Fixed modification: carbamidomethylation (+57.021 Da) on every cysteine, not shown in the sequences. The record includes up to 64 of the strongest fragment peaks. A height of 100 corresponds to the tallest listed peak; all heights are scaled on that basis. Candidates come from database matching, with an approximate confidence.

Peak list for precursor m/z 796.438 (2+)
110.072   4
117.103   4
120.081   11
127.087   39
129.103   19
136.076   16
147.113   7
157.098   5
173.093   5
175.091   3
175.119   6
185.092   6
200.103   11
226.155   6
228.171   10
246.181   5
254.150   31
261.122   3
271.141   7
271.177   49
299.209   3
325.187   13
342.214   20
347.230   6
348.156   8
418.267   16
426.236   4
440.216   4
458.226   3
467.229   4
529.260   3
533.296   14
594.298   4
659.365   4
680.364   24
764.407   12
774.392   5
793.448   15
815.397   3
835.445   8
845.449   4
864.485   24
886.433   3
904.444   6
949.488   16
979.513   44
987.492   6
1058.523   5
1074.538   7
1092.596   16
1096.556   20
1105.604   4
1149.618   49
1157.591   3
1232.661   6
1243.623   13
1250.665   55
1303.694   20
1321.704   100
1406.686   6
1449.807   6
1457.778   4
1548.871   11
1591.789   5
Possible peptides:
1. VK[Carbamyl]ATGLDALFDATVK 90%
Matched intensity: 66%
Species: Enterobacter cloacae
Order not fixed by the main ion series: V1-K2
Interpreted peaks: 120.08 imm(F); 129.10 y1-H2O; 147.11 y1; 173.09 internal AT; 228.17 y2-H2O; 246.18 y2; 254.15 b2-NH3; 271.18 b2; 325.19 b3-NH3; 342.21 b3; 347.23 y3; 418.27 y4; 426.24 b4-NH3; 533.30 y5; 680.36 y6; 793.45 y7; 864.49 y8; 979.51 y9; 1092.60 y10; 1149.62 y11; 1157.59 b11-NH3; 1232.66 y12-H2O; 1250.67 y12; 1303.69 y13-H2O; 1321.70 y13

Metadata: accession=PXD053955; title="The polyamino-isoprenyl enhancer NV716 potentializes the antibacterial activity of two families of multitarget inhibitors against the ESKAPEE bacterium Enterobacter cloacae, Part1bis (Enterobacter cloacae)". Taxonomy: Enterobacter cloacae. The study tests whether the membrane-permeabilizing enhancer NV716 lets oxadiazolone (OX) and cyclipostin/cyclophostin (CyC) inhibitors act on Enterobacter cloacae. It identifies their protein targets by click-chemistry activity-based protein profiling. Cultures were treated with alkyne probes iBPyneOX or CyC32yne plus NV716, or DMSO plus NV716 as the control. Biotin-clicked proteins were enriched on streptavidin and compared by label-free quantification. Experimental condition: strain: ATCC 23355; material: cell lysate; extract: streptavidin enrichment of click-labelled proteins. Protein digestion was performed with trypsin. Spectra from Q Exactive Plus. Charge deconvolution was applied to those fragments whose charge was readable.